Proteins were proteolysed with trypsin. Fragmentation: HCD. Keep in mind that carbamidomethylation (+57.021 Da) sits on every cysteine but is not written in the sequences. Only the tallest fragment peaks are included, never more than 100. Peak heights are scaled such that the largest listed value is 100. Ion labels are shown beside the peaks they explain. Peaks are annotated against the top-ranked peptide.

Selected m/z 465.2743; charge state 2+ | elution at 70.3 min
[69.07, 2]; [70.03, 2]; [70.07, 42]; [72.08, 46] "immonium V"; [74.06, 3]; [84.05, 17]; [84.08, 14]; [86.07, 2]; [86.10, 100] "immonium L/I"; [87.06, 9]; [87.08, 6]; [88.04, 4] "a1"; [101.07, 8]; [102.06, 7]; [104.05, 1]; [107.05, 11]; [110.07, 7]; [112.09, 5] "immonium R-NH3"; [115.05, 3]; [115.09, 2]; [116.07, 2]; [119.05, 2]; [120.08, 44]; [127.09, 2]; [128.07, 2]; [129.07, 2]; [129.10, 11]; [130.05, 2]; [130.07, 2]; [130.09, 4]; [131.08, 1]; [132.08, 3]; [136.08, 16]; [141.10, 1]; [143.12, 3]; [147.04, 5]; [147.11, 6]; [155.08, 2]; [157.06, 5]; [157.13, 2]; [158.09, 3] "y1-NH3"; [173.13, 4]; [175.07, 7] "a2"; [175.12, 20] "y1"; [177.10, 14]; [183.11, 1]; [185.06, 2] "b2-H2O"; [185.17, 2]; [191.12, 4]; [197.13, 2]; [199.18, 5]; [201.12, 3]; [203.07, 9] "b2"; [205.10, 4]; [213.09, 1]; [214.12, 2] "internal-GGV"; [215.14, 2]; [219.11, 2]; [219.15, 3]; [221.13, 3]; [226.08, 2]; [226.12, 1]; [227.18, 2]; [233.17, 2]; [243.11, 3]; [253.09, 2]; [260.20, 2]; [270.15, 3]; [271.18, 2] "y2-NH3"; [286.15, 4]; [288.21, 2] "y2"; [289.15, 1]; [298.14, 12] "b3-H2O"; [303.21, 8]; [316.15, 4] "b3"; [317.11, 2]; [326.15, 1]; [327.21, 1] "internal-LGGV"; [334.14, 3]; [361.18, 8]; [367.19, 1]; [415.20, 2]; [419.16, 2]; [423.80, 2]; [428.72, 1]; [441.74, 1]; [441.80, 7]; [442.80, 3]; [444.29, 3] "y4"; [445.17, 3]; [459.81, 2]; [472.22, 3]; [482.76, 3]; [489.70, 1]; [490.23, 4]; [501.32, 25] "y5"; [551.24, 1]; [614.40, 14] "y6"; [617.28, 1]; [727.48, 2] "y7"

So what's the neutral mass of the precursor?
First m/z − 1.00728, then × 2: 928.534 Da.

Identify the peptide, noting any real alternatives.
DSLLGGVLR
Conf.: very strong, 99%
Not ruled out: none

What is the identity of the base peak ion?
mz=86.10; ion=immonium L/I; description=the immonium ion of leucine or isoleucine

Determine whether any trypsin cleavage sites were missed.
Zero.

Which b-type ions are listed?
b2 and b3.

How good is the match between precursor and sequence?
The calculated value is m/z 465.2744, and the resulting error is -0.1 ppm.